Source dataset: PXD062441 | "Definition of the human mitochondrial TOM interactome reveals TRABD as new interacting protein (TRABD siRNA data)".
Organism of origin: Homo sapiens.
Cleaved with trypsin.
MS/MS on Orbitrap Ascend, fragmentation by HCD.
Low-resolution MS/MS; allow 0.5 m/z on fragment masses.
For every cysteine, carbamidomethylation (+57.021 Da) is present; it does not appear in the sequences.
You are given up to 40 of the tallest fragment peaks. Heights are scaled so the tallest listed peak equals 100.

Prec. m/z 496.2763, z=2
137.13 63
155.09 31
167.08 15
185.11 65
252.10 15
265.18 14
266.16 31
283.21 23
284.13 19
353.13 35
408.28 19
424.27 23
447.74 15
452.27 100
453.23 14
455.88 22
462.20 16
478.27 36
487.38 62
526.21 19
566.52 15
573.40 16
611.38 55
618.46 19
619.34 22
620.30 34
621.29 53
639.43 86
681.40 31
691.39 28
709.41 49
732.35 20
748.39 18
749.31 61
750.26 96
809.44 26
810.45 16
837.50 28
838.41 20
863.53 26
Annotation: b4 = 452.27, y1-18 = 137.13, p-18(2+) = 487.38, y5 = 611.38, b6 = 709.41, y1 = 155.09, b7 = 837.50, b6-18 = 691.39, a7 = 809.44, y2 = 283.21, a4 = 424.27, b7+i = 838.41, y2-18 = 265.18, b4+i = 453.23
Proposed peptides:
* R(+10.01)TIAPCQK(+8.01) (99%)
Modified residues: a heavy SILAC label on R1 and a heavy SILAC label on K8
Formula: C28[13C]12H72N8[15N]6O12S
Calculated mass: 990.5400 Da
Mass error: -1.9 ppm
Matched intensity: 40%
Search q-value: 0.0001
Source protein: Stress-70 protein, mitochondrial (HSPA9, P38646)
Protein positions: 361-368
Protein's organism: Homo sapiens
Neutral mass: 990.538 Da
Stretches of unproven order: R1-I3, P5-C6